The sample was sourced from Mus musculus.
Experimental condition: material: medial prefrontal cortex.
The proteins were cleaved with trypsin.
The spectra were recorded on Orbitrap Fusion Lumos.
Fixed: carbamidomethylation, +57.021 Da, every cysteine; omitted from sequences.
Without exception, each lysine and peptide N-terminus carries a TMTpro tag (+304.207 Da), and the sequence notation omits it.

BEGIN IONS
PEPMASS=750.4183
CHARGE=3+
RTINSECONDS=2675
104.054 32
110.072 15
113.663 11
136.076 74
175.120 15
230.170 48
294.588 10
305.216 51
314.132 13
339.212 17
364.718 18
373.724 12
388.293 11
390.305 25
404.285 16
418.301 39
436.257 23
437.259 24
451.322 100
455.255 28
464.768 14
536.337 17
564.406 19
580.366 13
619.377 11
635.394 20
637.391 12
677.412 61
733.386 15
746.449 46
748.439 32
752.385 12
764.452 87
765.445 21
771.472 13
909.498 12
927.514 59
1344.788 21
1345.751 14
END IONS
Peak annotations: 451.322 [y1 +K]; 580.366 [y2 +E]; 677.412 [y3 +P]; 339.212 [y3^2]; 764.452 [b5]; 927.514 [b6 +Y]; 373.724 [y4-18^2]; 909.498 [b6-18]; 104.054 [imm. M]; 136.076 [imm. Y]; 305.216 [cleaved tag]
Putative peptide: TIGSTYMAVSGLSPEK
How sure: 0.90
Also possible: none
PTMs: only the fixed ones
Error: +2.7 ppm
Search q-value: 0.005
Source protein: Adenylate cyclase type 8 (Adcy8, P97490)
Species: Mus musculus